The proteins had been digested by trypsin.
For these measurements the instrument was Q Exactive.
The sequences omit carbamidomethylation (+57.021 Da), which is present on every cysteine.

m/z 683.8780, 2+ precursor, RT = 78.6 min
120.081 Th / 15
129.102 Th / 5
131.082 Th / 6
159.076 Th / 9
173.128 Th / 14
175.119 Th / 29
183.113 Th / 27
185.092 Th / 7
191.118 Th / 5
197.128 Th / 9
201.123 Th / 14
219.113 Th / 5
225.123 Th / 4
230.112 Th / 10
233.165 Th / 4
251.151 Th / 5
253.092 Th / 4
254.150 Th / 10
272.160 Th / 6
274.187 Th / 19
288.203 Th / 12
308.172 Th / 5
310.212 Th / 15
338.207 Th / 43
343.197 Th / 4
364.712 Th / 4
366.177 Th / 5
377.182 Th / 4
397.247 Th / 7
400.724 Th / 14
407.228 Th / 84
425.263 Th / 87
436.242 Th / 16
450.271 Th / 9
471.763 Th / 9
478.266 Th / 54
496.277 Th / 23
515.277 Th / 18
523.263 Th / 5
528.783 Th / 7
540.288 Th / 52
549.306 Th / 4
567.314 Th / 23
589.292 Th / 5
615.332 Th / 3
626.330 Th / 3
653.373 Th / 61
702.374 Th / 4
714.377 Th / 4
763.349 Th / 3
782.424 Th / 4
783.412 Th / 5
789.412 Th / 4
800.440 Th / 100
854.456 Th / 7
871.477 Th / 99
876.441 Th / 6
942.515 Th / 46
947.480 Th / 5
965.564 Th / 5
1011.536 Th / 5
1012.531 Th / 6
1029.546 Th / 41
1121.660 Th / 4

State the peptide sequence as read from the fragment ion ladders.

Precursor neutral mass is 1365.741 Da (m/z 683.8780, charge state 2+).

We read the y series from the C-terminus, starting from water plus a proton (19.018):
y1 175.119: +156.101 = R
y2 288.203: +113.084 = L/I
y3 425.263: +137.060 = H
y4 540.288: +115.025 = D
y5 653.373: +113.085 = L/I
y6 800.440: +147.067 = F
y7 871.477: +71.037 = A
y9 1029.546: +158.069 = maybe A + S, or G + T; order not shown
Going from the last y ion to the whole peptide (MH+): 337.20 = a gap of unknown composition

b series, reading in from the N-terminus, initial value a proton (1.007):
b? 225.123: +224.116 = a gap of unknown composition
b? 338.207: +113.084 = L/I
b? 496.277: +158.070 = maybe A + S, or G + T; order not shown
b? 567.314: +71.037 = A
b? 714.377: +147.063 = F

Reading, N- to C-terminus: [224.116]L[158.070]AFLDHLR (unresolved stretches are given as masses). Mass does not tell L from I, so L stands for either.

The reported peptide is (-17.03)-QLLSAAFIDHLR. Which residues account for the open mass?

The gap of 224.116 is (-17.03)-QL, calculated 224.116.
The gap of 158.070 is SA, calculated 158.069.
Its calculated mass is 1365.740 Da, and the precursor gives 1365.741.

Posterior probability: 0.99
Peak annotations:
120.081	Imm-F
131.082	int(SA-CO)
159.076	int(SA)
173.128	int(LS-CO)
175.119	y1+
183.113	int(LS-H2O)
191.118	int(AF-CO)
197.128	a2+
201.123	int(LS)
219.113	int(AF)
225.123	b2+
230.112	int(SAA)
253.092	int(DH)
254.150	int(LSA-H2O)
272.160	int(LSA)
288.203	y2+
310.212	a3+
338.207	b3+
343.197	int(LSAA)
366.177	int(IDH)
377.182	int(SAAF)
400.724	y6++
407.228	b4-H2O+
425.263	y3+
436.242	y7++
471.763	y8++
478.266	b5-H2O+
496.277	b5+
515.277	y9++
523.263	y4-NH3+
540.288	y4+
549.306	b6-H2O+
567.314	b6+
653.373	y5+
714.377	b7+
782.424	y6-H2O+
783.412	y6-NH3+
800.440	y6+
854.456	y7-NH3+
871.477	y7+
1011.536	y9-H2O+
1012.531	y9-H2O+ M+1
1029.546	y9+
Probable co-eluting peptide: HIHVQLVNDLNGTTVAAASSIEADVR, charge 4, m/z 683.36; its peaks: b2+ 251.151, y2+ 274.187, y5+ 589.292, b5+ 615.332, y6+ 702.374, y7+ 789.412, y8+ 876.441, y9+ 947.480